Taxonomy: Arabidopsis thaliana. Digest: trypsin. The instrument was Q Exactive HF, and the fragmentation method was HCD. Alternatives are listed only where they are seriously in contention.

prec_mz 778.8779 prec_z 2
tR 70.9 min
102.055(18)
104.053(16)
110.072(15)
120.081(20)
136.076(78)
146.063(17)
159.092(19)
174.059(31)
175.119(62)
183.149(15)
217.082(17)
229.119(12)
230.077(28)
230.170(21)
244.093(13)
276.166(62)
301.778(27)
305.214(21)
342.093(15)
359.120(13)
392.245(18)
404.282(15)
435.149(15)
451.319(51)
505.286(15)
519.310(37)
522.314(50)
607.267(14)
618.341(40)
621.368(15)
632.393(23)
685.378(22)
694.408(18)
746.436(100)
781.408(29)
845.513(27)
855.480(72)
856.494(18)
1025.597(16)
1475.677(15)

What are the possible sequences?
* (ac)-MDNEGIGLYPLHR | 99%

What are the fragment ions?
175.119 (y1 +R) | 522.314 (y4 +PLH) | 685.378 (y5 +Y) | 855.480 (y7 +GL) | 1025.597 (y9 +GI) | 174.059 (b1 +(ac)-M) | 505.286 (y4-17) | 146.063 (a1) | 359.120 (internal DNE) | 102.055 (imm(E)) | 104.053 (imm(M)) | 110.072 (imm(H)) | 136.076 (imm(Y))